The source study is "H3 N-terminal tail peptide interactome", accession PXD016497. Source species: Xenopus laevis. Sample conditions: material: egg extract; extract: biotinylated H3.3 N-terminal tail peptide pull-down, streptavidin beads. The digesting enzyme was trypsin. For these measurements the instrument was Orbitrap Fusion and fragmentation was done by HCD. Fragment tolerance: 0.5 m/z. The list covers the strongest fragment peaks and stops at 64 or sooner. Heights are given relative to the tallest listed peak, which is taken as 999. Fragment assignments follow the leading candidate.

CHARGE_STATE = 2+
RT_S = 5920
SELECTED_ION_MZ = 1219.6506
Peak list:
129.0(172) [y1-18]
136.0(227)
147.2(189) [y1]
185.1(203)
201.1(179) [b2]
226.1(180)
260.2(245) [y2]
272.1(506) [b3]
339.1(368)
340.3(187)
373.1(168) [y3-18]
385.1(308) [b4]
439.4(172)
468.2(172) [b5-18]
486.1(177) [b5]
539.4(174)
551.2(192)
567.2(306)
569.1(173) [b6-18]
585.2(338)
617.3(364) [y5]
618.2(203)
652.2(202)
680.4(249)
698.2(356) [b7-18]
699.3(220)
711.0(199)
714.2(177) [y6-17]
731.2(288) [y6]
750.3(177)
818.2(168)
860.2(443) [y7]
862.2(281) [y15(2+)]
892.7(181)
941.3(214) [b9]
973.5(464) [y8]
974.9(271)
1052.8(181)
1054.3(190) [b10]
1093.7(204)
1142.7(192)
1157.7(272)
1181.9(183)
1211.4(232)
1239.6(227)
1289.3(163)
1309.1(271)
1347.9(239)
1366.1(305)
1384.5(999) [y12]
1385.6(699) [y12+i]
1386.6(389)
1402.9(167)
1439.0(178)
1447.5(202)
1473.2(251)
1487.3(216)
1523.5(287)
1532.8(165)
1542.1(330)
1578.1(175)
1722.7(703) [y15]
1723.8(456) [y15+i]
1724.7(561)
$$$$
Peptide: SLAITTEPQLPNTVIENPEMLK
Est. probability: 0.99
Molecular formula: C107H180N26O36S
Monoisotopic mass: 2437.2774 Da
Mass error: +3.8 ppm
Share of listed intensity explained: 45%
Cleavages seen: 13 of 21
Precursor neutral mass: 2437.287 Da